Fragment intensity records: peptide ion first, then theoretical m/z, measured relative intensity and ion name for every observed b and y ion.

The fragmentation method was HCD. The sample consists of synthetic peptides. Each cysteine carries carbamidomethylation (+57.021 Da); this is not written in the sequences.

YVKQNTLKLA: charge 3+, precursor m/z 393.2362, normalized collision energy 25
203.139 197 y2
263.139 166 b2
273.186 61 y5^2
331.234 227 y3
367.695 45 b6^2
444.318 348 y4
458.285 999 y8^2
507.819 939 y9^2
519.293 76 b4
544.827 45 b9^2
545.366 106 y5
633.336 61 b5
659.409 76 y6
734.383 45 b6
787.467 121 y7
847.467 30 b7

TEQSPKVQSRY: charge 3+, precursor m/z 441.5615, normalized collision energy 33
182.081 20 y1
231.098 410 b2
326.674 20 y5^2
338.182 30 y2
359.156 20 b3
390.722 260 y6^2
425.214 220 y3
439.248 999 y7^2
482.764 619 y8^2
546.793 200 y9^2
553.273 519 y4
611.315 160 y10^2
652.341 450 y5
780.436 130 y6
877.489 340 y7
964.521 60 y8

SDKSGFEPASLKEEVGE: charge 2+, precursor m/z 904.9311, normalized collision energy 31
148.060 260 y1
205.082 290 y2
304.150 180 y3
331.161 370 b3
418.193 440 b4
460.211 100 b9^2
475.215 190 b5
594.293 170 y11^2
622.283 410 b6
688.838 130 b13^2
690.330 569 y6
751.326 799 b7
753.360 370 b14^2
802.894 260 b15^2
803.415 569 y7
803.902 230 y15^2
890.447 200 y8
919.416 200 b9
1006.448 150 b10
1058.536 999 y10
1119.532 280 b11
1187.579 340 y11
1334.647 130 y12
1391.669 180 y13

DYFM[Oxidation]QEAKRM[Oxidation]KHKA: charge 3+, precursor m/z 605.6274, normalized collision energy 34
218.150 440 y2
279.098 759 b2
355.209 280 y3
426.166 160 b3
493.290 120 y8^2
557.811 160 y9^2
621.840 519 y10^2
695.358 759 y11^2
768.892 999 y12^2

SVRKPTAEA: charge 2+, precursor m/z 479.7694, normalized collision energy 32
187.108 333 b2
219.098 146 y2
335.206 83 b6^2
343.209 312 b3
370.724 375 b7^2
435.246 999 b8^2
488.235 146 y5
568.357 104 b5
616.330 125 y6
669.404 166 b6
740.441 687 b7
772.431 312 y7

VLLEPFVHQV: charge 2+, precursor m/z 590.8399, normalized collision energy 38
213.160 999 b2
246.145 120 y2
326.244 110 b3
363.700 120 y6^2
383.204 769 y3
455.286 20 b4
482.272 180 y4
629.341 80 y5
726.393 470 y6
855.436 30 y7
968.520 50 y8

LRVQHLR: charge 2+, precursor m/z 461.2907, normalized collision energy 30
175.119 999 y1
270.192 90 b2
288.203 170 y2
317.693 210 b5^2
326.698 60 y5^2
369.261 40 b3
374.235 140 b6^2
404.749 80 y6^2
425.262 120 y3
497.319 110 b4
553.320 140 y4
634.378 310 b5
652.389 410 y5
747.462 340 b6

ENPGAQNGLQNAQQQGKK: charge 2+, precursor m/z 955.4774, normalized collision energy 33
147.113 30 y1
244.093 60 b2
332.229 80 y3
398.167 20 b4
460.288 70 y4
469.204 30 b5
588.346 60 y5
597.263 30 b6
716.405 60 y6
721.379 50 y13^2
756.898 40 y14^2
785.408 30 y15^2
787.442 100 y7
833.935 999 y16^2
881.411 20 b9
882.425 20 b17^2
890.956 20 y17^2
901.485 120 y8
1029.544 110 y9
1142.628 50 y10
1199.649 130 y11
1313.692 110 y12
1441.751 40 y13
1512.788 20 y14

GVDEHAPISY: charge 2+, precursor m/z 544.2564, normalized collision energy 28
157.097 60 b2
182.081 759 y1
269.113 999 y2
272.124 10 b3
353.661 10 b7^2
453.719 50 b9^2
479.250 40 y4
538.226 110 b5
609.263 519 b6
706.315 100 b7
819.400 500 b8
906.432 150 b9
931.416 70 y8

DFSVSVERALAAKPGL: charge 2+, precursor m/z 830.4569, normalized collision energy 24
132.102 20 y1
263.103 50 b2
286.176 999 y3
350.135 50 b3
414.271 190 y4
485.308 60 y5
556.345 70 y6
588.306 20 b11^2
623.825 30 b12^2
687.872 40 b13^2
699.409 60 y14^2
736.399 100 b14^2
764.910 100 b15^2
772.943 140 y15^2
1025.610 40 y10
1104.568 110 b10
1175.605 140 b11
1211.711 40 y12
1246.643 260 b12
1374.738 330 b13